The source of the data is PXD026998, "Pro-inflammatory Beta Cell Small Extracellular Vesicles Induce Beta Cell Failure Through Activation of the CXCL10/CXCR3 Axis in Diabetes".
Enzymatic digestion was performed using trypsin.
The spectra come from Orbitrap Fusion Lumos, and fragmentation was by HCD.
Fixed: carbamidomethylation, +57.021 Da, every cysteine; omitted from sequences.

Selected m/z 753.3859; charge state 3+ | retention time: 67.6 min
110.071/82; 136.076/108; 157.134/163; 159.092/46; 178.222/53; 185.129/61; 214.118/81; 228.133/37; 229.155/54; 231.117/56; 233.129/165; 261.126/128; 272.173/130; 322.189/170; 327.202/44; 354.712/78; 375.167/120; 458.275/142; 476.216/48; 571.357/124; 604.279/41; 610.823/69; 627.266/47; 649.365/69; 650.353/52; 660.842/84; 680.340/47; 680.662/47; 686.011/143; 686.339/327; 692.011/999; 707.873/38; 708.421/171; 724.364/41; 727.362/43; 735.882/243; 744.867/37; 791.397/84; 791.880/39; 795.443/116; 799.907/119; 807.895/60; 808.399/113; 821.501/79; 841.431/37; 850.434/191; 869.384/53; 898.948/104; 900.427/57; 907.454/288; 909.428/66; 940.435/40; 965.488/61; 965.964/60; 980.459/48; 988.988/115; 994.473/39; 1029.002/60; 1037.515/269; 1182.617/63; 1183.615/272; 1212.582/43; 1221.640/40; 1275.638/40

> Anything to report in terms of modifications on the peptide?
No, none.

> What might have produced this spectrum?
ALPYNTQGNSNNYLHLSVPR
Probability: 0.99

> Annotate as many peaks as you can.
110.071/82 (imm(H)); 136.076/108 (imm(Y)); 157.134/163 (a2); 159.092/46 (?); 178.222/53 (?); 185.129/61 (b2); 214.118/81 (?); 228.133/37 (?); 229.155/54 (?); 231.117/56 (?); 233.129/165 (int. PY-CO); 261.126/128 (int. PY); 272.173/130 (y2); 322.189/170 (?); 327.202/44 (?); 354.712/78 (y6^2+); 375.167/120 (int. PYN); 458.275/142 (y4); 476.216/48 (int. PYNT); 571.357/124 (y5); 604.279/41 (int. PYNTQ); 610.823/69 (?); 627.266/47 (?); 649.365/69 (?); 650.353/52 (y11^2+); 660.842/84 (?); 680.340/47 (?); 680.662/47 (?); 686.011/143 (?); 686.339/327 (?); 692.011/999 (y18^3+); 707.873/38 (?); 708.421/171 (y6); 724.364/41 (?); 727.362/43 (y13-NH3^2+); 735.882/243 (y13^2+); 744.867/37 (?); 791.397/84 (y14-NH3^2+); 791.880/39 (?); 795.443/116 (?); 799.907/119 (y14^2+); 807.895/60 (?); 808.399/113 (?); 821.501/79 (y7); 841.431/37 (y15-H2O^2+); 850.434/191 (y15^2+); 869.384/53 (?); 898.948/104 (y16-NH3^2+); 900.427/57 (?); 907.454/288 (y16^2+); 909.428/66 (?); 940.435/40 (?); 965.488/61 (?); 965.964/60 (?); 980.459/48 (y17-NH3^2+); 988.988/115 (y17^2+); 994.473/39 (?); 1029.002/60 (y18-NH3^2+); 1037.515/269 (y18^2+); 1182.617/63 (?); 1183.615/272 (?); 1212.582/43 (?); 1221.640/40 (?); 1275.638/40 (?)